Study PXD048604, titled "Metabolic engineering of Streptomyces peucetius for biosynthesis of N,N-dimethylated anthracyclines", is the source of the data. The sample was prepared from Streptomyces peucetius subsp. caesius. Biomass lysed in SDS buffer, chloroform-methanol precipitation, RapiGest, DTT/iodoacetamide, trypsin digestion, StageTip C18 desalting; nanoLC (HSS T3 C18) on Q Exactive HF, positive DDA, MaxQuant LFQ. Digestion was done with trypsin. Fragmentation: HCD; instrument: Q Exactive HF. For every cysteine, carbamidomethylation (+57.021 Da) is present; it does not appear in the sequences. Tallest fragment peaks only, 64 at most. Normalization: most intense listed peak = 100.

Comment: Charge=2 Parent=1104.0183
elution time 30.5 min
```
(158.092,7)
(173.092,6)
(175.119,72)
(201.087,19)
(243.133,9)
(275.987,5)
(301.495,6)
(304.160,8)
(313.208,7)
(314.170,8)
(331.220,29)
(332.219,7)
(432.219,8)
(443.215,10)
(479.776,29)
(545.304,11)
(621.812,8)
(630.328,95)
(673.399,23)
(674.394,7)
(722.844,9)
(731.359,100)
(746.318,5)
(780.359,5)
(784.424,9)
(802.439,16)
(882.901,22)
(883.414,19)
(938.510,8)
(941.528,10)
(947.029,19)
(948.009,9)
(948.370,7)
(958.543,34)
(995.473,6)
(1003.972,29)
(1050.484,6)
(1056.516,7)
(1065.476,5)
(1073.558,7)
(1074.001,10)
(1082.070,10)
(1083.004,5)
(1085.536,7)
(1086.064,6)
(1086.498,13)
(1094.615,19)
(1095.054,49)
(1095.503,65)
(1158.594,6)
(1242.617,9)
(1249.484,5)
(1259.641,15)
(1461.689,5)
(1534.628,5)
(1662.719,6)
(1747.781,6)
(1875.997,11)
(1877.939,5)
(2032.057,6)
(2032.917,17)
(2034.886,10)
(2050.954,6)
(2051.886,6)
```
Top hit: AEIESTDSDWDREKLQER - firm
Formula: C91H143N27O37
Calculated monoisotopic mass: 2206.0138 Da
Intensity explained: 67%
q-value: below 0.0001
Protein match: Chaperonin GroEL (groL, A0ABY6IDB0)
Residues: 351-368
Species: Streptomyces peucetius
Neutral mass: 2206.022 Da
Residues the ladder does not order: A1-E2, S5-D7, S8-D9
Peak labels: 158.092 -> y1-17, 173.092 -> a2, 175.119 -> y1, 201.087 -> b2, 243.133 -> int(EI), 304.160 -> y2, 314.170 -> b3, 432.219 -> y3, 443.215 -> b4, 545.304 -> y4, 621.812 -> y9-17^2, 630.328 -> y9^2, 673.399 -> y5, 722.844 -> y11-17^2, 731.359 -> y11^2, 746.318 -> b7, 780.359 -> y12-17^2, 784.424 -> y6-18, 802.439 -> y6, 882.901 -> y14^2, 941.528 -> y7-17, 948.370 -> b9, 958.543 -> y7, 995.473 -> y16-17^2, 1003.972 -> y16^2, 1073.558 -> y8, 1095.503 -> precursor-17^2, 1242.617 -> y9-17, 1249.484 -> b11, 1259.641 -> y9, 1461.689 -> y11, 1534.628 -> b13, 1662.719 -> b14, 1747.781 -> y14-17, 2032.917 -> b17